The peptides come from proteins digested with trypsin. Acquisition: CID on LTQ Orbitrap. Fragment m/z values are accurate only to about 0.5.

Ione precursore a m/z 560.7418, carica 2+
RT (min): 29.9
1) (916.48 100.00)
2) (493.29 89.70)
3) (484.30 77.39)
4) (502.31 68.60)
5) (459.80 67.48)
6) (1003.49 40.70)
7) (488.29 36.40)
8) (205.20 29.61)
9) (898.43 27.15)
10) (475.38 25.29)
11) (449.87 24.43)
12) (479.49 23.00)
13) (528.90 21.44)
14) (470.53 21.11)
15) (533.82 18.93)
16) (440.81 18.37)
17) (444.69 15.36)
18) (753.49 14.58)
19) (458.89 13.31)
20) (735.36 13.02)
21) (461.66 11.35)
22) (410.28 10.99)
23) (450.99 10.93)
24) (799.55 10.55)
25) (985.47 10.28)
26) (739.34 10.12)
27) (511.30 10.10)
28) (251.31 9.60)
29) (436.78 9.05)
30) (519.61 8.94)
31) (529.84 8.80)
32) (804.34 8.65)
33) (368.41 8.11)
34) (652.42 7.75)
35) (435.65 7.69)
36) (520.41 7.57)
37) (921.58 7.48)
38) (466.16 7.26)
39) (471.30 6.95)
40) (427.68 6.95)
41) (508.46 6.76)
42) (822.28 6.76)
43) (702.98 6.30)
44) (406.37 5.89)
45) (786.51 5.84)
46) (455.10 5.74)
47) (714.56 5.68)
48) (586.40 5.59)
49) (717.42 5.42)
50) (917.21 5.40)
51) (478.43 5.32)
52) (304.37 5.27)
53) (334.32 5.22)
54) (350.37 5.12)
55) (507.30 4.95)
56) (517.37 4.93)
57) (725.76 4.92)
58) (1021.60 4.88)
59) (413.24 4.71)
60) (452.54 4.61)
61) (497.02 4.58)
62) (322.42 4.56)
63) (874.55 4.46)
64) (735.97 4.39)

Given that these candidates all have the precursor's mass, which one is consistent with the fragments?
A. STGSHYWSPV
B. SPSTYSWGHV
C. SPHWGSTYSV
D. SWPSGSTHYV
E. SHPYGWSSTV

Choice C (SPHWGSTYSV).

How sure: firm
Peak annotations: 205.20 y2, 799.55 y7, 517.37 y9^2+, 652.42 b6, 753.49 b7, 916.48 b8, 458.89 b8^2+, 1003.49 b9, 502.31 b9^2+, 459.80 y8-18^2+, 735.36 b7-18, 898.43 b8-18, 985.47 b9-18, 368.41 y3 or b7-18^2+